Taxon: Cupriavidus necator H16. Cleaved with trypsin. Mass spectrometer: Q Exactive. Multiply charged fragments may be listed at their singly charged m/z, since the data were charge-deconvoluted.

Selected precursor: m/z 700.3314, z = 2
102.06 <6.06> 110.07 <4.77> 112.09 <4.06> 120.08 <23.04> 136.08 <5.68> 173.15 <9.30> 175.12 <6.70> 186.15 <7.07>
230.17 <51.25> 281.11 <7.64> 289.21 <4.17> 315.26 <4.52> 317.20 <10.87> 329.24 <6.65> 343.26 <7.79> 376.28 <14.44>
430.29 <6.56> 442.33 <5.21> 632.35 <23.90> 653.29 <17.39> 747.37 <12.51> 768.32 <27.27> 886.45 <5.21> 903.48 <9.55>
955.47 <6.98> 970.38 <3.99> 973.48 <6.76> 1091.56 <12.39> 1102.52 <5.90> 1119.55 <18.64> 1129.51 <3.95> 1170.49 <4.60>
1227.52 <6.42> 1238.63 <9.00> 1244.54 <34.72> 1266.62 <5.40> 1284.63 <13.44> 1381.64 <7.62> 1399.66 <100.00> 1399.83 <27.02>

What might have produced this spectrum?
[+229.1629]-SLSDDRSEFD
Confidence in the match: almost certain
Next best: none in contention

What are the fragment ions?
| m/z | ion |
|---|---|
| 102.06 | immonium E |
| 112.09 | immonium R-NH3 |
| 120.08 | immonium F |
| 230.17 | cleaved tag |
| 281.11 | y_2 |
| 289.21 | a_1 |
| 317.20 | b_1 |
| 430.29 | b_2 |
| 632.35 | b_4 |
| 653.29 | y_5 |
| 747.37 | b_5 |
| 768.32 | y_6 |
| 886.45 | b_6-NH3 |
| 903.48 | b_6 |
| 970.38 | y_8 |
| 973.48 | b_7-NH3 |
| 1091.56 | a_8 |
| 1102.52 | b_8-NH3 |
| 1119.55 | b_8 |
| 1238.63 | a_9 |
| 1266.62 | b_9 |
| 1399.66 | precursor |

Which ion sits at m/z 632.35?
The m/z 632.35 peak is b_4, meaning the first 4 residues (SLSD), charge 1+.

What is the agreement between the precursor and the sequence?
The deviation from the calculated m/z of 700.3306 is +1.2 ppm.

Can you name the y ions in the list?
y2, y5, y6 and y8.